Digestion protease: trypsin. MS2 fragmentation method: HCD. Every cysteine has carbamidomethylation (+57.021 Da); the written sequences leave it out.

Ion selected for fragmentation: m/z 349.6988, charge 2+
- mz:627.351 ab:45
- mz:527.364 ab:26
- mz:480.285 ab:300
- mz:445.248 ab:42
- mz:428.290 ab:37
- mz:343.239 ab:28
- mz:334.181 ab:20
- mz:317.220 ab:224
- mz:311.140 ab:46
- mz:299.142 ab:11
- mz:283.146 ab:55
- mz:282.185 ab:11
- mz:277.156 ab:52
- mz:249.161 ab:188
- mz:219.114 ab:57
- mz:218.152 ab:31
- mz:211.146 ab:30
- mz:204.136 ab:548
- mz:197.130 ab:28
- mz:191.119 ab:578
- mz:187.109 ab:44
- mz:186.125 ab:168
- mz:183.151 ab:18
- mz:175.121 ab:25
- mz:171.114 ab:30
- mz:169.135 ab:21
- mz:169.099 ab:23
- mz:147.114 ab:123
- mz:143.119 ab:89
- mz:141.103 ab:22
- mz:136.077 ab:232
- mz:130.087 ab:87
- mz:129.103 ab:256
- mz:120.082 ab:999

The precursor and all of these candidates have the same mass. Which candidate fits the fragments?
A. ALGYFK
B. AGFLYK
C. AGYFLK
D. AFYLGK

Option D: AFYLGK. Tally of matched b and y ions: 2 for A, 2 for B, 2 for C and 6 for D.

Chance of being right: 99%
Identified fragments: 120.082: imm. F; 129.103: y1-18; 130.087: y1-17; 136.077: imm. Y; 143.119: int. LG-28; 147.114: y1; 171.114: int. LG; 186.125: y2-18; 187.109: y2-17; 191.119: a2; 204.136: y2; 219.114: b2; 249.161: int. YL-28; 277.156: int. YL; 283.146: int. FY-28; 311.140: int. FY; 317.220: y3; 480.285: y4; 627.351: y5